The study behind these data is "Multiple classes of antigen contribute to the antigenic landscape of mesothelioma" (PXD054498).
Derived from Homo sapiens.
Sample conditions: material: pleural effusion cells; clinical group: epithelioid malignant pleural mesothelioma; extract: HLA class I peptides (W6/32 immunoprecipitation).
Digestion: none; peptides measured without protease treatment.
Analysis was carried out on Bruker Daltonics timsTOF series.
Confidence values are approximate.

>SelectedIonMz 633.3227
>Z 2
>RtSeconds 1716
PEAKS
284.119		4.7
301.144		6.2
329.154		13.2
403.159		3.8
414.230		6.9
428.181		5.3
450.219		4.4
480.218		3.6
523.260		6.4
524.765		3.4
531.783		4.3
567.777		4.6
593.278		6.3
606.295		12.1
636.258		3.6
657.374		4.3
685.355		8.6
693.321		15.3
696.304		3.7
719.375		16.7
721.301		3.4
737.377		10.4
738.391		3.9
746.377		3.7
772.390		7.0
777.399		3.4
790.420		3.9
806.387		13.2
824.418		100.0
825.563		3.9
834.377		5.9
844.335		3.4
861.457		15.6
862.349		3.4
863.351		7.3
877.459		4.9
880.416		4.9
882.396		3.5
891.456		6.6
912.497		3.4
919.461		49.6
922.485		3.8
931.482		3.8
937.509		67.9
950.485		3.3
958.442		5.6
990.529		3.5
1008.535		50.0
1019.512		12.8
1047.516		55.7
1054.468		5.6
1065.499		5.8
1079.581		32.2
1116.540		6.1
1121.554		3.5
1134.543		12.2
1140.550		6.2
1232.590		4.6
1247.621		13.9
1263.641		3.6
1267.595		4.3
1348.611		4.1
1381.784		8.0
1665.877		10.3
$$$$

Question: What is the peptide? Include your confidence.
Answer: GEAAISRSFQSL [99%]

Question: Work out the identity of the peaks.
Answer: 824.418 [y7], 937.509 [y8], 1047.516 [b10], 1008.535 [y9], 919.461 [b9], 1079.581 [y10], 719.375 [y6-H2O], 1019.512 [a10], 1134.543 [b11], 737.377 [y6], 685.355 [b7], 772.390 [b8], 891.456 [a9], 1116.540 [b11-H2O], 567.777 [b11(2+)], 531.783 [y10-NH3(2+)], 738.391 [y6 iso1], 990.529 [y9-H2O]

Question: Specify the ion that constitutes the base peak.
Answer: The ion y7 accounts for m/z 824.418: the last 7 residues (SRSFQSL), charge 1+.

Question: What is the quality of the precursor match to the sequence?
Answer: Since the calculated m/z is 633.3279, the error works out to -8.1 ppm.

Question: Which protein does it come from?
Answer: PDZ and LIM domain protein 2 (PDLIM2, Q96JY6), residues 147 to 158.

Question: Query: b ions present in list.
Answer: b7, b8, b9, b10 and b11.